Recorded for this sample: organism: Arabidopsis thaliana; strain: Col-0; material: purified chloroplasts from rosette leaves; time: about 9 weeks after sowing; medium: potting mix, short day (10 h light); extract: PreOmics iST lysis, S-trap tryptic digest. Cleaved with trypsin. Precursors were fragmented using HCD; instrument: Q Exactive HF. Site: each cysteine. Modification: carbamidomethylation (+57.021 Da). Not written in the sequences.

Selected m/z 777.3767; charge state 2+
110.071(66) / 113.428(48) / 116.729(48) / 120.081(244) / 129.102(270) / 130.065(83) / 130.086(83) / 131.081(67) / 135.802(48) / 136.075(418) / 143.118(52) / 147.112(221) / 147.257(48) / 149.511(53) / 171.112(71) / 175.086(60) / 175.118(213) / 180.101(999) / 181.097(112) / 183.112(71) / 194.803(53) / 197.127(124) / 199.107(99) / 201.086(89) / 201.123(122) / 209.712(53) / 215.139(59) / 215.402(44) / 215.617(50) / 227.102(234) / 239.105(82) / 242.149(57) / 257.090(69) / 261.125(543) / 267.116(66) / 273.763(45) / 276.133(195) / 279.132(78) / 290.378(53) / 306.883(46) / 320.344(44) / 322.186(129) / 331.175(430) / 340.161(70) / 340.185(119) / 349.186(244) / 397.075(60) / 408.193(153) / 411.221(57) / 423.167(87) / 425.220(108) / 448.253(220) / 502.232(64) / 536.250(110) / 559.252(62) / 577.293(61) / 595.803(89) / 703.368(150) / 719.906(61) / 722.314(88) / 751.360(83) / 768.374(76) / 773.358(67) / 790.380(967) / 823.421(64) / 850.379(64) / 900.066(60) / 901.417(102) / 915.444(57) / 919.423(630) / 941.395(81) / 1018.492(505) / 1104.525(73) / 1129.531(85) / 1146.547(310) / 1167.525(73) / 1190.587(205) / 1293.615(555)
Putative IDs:
* LM[+15.9949]FQVEPNQEFR, very strong
PTMs: oxidation on M2; Molecular formula: C69H104N18O21S; Precursor mass error: +2.9 ppm; Matched intensity: 41%; Bonds covered: 7 of 11; Order not fixed by the main ion series: L1-M2, P7-E10
What each peak is:
| m/z | ion |
|---|---|
| 120.081 | imm F |
| 175.118 | y(1) |
| 197.127 | b(2)-CH4SO |
| 261.125 | b(2) |
| 322.186 | y(2) |
| 340.161 | internal-PNQ |
| 408.193 | b(3) |
| 423.167 | internal-M[+15.9949]FQ |
| 536.250 | b(4) |
| 773.358 | y(6)-NH3 |
| 790.380 | y(6) |
| 901.417 | y(7)-H2O |
| 919.423 | y(7) |
| 1018.492 | y(8) |
| 1129.531 | y(9)-NH3 |
| 1146.547 | y(9) |
| 1293.615 | y(10) |